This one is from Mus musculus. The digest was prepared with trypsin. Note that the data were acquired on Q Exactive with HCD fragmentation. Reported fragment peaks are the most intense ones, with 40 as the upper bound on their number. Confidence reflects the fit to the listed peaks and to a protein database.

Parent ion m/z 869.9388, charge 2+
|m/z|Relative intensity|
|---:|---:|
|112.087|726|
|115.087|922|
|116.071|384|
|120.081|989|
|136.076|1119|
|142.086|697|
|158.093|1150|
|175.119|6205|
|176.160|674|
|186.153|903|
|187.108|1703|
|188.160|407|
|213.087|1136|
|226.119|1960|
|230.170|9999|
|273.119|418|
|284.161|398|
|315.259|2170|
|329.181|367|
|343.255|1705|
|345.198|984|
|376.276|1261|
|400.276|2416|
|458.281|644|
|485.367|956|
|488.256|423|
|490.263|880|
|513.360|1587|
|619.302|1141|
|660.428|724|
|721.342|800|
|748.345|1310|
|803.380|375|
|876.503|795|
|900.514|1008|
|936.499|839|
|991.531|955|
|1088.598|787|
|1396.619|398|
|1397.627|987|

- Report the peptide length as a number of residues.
  Residues: 13.

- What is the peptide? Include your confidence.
  [+229.1629]-IGIFSEN[+0.9840]EEVTDR (0.99)

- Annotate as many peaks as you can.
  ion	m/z
immonium R-NH3	112.09
immonium F	120.08
y1-NH3	158.09
y1	175.12
cleaved tag	230.17
y2-NH3	273.12
a1	315.26
b1	343.26
b2	400.28
a3	485.37
y4	490.26
b3	513.36
y5	619.30
b4	660.43
y6	748.35
b6	876.50
b7	991.53
y12	1396.62

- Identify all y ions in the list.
  y1, y4, y5, y6 and y12.

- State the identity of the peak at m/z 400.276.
  The ion b2 accounts for m/z 400.276: the first 2 residues (IG), charge 1+.